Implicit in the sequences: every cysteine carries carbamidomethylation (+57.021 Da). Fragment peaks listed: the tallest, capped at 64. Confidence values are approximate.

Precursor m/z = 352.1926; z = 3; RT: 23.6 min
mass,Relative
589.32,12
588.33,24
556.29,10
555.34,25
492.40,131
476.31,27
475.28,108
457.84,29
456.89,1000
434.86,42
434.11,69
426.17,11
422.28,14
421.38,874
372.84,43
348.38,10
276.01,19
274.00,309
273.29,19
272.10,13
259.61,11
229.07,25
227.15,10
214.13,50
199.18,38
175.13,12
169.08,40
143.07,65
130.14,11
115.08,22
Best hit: AAAPARPSADK
Certainty: 99%
Modified residues: none
Bonds covered: 4 of 10
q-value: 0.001
Fragment ions: a2 at 115.08, b2 at 143.07, b3 at 214.13, y7^2+ at 372.84, y8^2+ at 421.38, y9^2+ at 456.89, y10^2+ at 492.40

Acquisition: The sample: organism: Bdellovibrio bacteriovorus; material: cells; extract: sucrose gradient top fraction (soluble cytosolic proteins); method: LTQ Orbitrap Velos, CID, 120 min stepped gradient. The digest was prepared with trypsin. Fragmented using CID. Fragment tolerance: 0.5 m/z.